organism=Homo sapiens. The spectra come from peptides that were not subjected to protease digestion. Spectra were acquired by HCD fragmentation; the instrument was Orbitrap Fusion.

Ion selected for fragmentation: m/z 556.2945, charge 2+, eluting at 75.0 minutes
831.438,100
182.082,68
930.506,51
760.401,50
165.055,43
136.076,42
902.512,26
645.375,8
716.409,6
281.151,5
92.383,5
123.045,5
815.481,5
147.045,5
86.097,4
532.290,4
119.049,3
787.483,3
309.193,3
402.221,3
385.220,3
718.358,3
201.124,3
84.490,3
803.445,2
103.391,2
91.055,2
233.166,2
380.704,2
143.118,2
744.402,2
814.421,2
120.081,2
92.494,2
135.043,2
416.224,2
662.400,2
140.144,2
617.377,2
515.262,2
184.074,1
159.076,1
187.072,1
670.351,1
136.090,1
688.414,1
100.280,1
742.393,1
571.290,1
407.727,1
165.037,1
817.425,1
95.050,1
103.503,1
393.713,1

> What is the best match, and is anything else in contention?
1. DLRFIDAVY (firm)

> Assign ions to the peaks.
182.082 = y_1 | 281.151 = y_2 | 385.220 = b_3 | 532.290 = b_4 | 645.375 = b_5 | 760.401 = b_6 | 380.704 = b_6++ | 831.438 = b_7 | 416.224 = b_7++ | 930.506 = b_8 | 515.262 = b_4-NH3 | 742.393 = b_6-H2O | 201.124 = a_2 | 617.377 = a_5 | 803.445 = a_7 | 902.512 = a_8 | 159.076 = DA-CO internal | 187.072 = DA internal | 86.097 = immonium L/I | 120.081 = immonium F | 136.076 = immonium Y

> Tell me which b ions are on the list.
b3, b4, b5, b6, b7 and b8.

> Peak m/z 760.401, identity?
At m/z 760.401 the ion is b_6, which denotes the first 6 residues (DLRFID), charge 1+.

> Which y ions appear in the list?
y1 and y2.